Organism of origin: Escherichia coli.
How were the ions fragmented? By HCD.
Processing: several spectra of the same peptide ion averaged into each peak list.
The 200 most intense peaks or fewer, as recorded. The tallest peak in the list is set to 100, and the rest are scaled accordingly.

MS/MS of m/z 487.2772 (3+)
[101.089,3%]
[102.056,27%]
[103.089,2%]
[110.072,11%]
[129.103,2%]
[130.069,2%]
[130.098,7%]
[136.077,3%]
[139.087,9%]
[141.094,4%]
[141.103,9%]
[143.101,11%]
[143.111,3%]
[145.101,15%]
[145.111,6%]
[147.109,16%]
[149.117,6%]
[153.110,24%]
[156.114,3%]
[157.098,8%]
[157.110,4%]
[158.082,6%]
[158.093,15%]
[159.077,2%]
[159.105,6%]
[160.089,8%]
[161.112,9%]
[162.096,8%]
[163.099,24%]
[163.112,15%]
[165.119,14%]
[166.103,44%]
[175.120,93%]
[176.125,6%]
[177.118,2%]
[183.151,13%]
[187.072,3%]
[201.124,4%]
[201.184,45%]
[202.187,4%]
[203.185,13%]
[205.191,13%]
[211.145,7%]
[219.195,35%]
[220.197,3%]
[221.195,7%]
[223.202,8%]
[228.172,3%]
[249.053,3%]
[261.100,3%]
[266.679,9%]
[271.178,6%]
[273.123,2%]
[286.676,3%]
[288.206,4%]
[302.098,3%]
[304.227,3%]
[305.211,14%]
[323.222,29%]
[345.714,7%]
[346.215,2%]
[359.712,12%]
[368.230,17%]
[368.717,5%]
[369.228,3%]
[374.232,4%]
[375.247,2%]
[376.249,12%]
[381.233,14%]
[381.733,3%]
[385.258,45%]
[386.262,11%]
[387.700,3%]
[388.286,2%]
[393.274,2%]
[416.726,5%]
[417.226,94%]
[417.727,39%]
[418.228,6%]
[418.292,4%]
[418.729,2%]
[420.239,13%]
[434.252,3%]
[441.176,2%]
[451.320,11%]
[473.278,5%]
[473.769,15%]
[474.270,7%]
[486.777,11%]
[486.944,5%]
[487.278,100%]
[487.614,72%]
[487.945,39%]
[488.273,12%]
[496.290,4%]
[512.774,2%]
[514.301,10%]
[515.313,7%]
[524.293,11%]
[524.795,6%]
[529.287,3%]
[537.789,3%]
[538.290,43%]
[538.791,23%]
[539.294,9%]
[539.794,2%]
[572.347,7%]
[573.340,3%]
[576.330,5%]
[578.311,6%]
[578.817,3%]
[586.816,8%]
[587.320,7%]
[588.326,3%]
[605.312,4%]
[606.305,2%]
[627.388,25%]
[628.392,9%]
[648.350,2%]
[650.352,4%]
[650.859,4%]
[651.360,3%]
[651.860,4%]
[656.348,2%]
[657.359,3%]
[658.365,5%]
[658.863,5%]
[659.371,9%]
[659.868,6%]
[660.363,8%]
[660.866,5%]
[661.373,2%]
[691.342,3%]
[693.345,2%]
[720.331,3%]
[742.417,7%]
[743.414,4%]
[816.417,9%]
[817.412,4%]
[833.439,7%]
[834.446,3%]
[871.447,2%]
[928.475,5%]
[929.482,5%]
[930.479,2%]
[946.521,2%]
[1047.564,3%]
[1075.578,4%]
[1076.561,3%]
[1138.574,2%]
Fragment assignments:
m/z 175.12: y1
m/z 288.21: y2
m/z 385.26: y3
m/z 514.30: y4
m/z 627.39: y5
m/z 742.42: y6
m/z 871.45: y7
m/z 928.48: y8
m/z 376.25: b1
m/z 266.68: b2(2+)
m/z 359.71: b4(2+)
m/z 833.44: b5
m/z 417.23: b5(2+)
m/z 946.52: b6
m/z 473.77: b6(2+)
m/z 1075.58: b7
m/z 538.29: b7(2+)
m/z 586.82: b8(2+)
m/z 157.11: y1-H2O
m/z 158.09: y1-NH3
m/z 271.18: y2-NH3
m/z 368.23: y3-NH3
m/z 496.29: y4-H2O
m/z 572.35: b3-NH3
m/z 286.68: b3-NH3(2+)
m/z 816.42: b5-NH3
m/z 529.29: b7-H2O(2+)
m/z 578.31: b8-NH3(2+)
m/z 487.28: p(3+)
m/z 159.08: int. GE-CO
m/z 183.15: int. PL-CO
m/z 187.07: int. GE
m/z 211.15: int. PL
m/z 302.10: int. GED
m/z 102.06: immonium E
m/z 305.21: cleaved tag
m/z 176.13: y1+i
m/z 369.23: y3-NH3+i
m/z 386.26: y3+i
m/z 417.73: b5(2+)+i
m/z 418.23: b5(2+)+2i
m/z 418.73: b5(2+)+3i
m/z 474.27: b6(2+)+i
m/z 487.61: p(3+)+i
m/z 487.95: p(3+)+2i
m/z 488.27: p(3+)+3i
m/z 515.31: y4+i
m/z 538.79: b7(2+)+i
m/z 539.29: b7(2+)+2i
m/z 539.79: b7(2+)+3i
m/z 578.82: b8-NH3(2+)+i
m/z 587.32: b8(2+)+i
m/z 628.39: y5+i
m/z 743.41: y6+i
m/z 817.41: b5-NH3+i
m/z 834.45: b5+i
m/z 929.48: y8+i
m/z 930.48: y8+2i
Ranking: {"(+304.21)-ARGEDIEPLR": "99%"}
Mods: an iTRAQ 8-plex tag on the N-terminus; Elemental formula: C55[13C]7H106N19[15N]O20; Cleavages seen: 9 of 9; Source protein: Serine--tRNA ligase (serS, P0A8L1); Location: 63-72; Organism: Escherichia coli; Order not fixed by the main ion series: none